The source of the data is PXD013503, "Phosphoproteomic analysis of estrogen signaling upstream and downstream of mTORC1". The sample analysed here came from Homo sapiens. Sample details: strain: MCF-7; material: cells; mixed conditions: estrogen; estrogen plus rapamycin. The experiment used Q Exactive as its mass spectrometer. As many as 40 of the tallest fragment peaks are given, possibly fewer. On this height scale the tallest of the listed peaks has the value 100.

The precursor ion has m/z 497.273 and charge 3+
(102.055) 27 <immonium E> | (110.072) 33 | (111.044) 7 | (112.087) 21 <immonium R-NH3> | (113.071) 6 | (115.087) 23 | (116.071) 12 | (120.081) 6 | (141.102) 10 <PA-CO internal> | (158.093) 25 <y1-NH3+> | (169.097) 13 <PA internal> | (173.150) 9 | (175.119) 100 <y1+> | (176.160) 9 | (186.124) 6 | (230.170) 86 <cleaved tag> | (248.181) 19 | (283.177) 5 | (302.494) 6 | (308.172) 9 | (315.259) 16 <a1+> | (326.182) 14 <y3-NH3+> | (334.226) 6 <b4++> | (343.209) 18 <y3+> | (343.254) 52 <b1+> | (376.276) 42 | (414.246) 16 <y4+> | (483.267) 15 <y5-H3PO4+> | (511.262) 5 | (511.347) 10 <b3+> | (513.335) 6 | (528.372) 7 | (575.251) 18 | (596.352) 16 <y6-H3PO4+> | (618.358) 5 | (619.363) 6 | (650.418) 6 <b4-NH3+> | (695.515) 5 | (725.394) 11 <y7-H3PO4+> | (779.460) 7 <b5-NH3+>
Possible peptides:
1. (tmt)-LPARELS(ph)APAR: 0.99
Modifications: a TMT 6/10/11-plex tag on the N-terminus and phosphorylation on S7 | Formula: C59[13C]4H110N18[15N]O20P | Monoisotopic mass: 1488.8017 Da | Bonds covered: 6 of 10